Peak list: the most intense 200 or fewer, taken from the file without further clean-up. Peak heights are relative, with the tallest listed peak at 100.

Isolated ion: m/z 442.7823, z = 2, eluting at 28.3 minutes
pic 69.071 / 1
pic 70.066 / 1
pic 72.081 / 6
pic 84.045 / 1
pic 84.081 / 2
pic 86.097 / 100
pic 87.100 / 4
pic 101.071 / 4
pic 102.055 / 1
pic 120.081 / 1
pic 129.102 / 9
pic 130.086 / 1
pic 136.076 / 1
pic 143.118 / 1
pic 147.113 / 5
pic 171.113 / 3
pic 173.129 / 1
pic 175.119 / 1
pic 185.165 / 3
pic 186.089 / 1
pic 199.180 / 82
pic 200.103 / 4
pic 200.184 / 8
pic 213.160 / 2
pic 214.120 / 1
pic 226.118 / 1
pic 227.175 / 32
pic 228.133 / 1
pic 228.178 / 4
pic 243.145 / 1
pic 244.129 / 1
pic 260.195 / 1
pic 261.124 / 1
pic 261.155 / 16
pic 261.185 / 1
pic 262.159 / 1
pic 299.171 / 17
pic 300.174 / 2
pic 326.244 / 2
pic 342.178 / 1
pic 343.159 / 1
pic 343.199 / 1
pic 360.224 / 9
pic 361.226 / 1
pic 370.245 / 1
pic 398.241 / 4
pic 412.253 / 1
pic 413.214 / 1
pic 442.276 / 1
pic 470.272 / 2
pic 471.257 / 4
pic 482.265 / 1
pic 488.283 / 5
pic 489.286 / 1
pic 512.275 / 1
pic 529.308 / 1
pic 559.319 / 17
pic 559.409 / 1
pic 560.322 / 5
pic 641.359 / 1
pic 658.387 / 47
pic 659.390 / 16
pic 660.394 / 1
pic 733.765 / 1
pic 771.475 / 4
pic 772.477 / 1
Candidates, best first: {"IIVAQVNK": "firm, 99%"}
PTMs: none
Theoretical neutral mass: 883.5491 Da
Backbone bonds with an ion: 7 of 7
Protein: Acetyl-CoA hydrolase (A0A7M7QU47)
Position in protein: 191-198
Organism: Nasonia vitripennis
Neutral mass: 883.550 Da
Residues whose order the peaks leave open: none
Annotated peaks: 86.097 imm. L/I | 199.180 a_2 | 658.387 y_6 | 227.175 b_2 | 559.319 y_5 | 299.171 VAQ internal | 261.155 y_2 | 659.390 y_6+i | 360.224 y_3 | 129.102 y_1-H2O | 200.184 a_2+i | 72.081 imm. V | 147.113 y_1 | 560.322 y_5+i | 488.283 y_4 | 200.103 AQ internal | 398.241 VAQV internal | 101.071 imm. Q | 771.475 y_7 | 471.257 y_4-NH3 | 228.178 b_2+i | 87.100 imm. L/I+i | 185.165 IV-CO internal | 171.113 VA internal | 213.160 IV internal | 300.174 VAQ internal+i | 84.081 imm. K-NH3 | 470.272 y_4-H2O | 326.244 b_3 | 343.199 y_3-NH3 | 244.129 y_2-NH3 | 772.477 y_7+i | 262.159 y_2+i | 641.359 y_6-NH3 | 413.214 AQVN internal | 130.086 y_1-NH3 | 660.394 y_6+2i | 412.253 IVAQ internal | 489.286 y_4+i | 342.178 QVN internal | 243.145 y_2-H2O | 228.133 QV internal | 84.045 imm. Q-NH3 | 361.226 y_3+i | 214.120 VN internal | 143.118 VA-CO internal

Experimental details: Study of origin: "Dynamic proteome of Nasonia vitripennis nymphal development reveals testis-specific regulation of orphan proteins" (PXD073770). Derived from Nasonia vitripennis. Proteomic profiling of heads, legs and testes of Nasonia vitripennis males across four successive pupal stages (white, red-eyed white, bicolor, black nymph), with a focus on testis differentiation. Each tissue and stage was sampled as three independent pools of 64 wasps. enzyme=trypsin. Measurements were performed with Q Exactive HF as the instrument.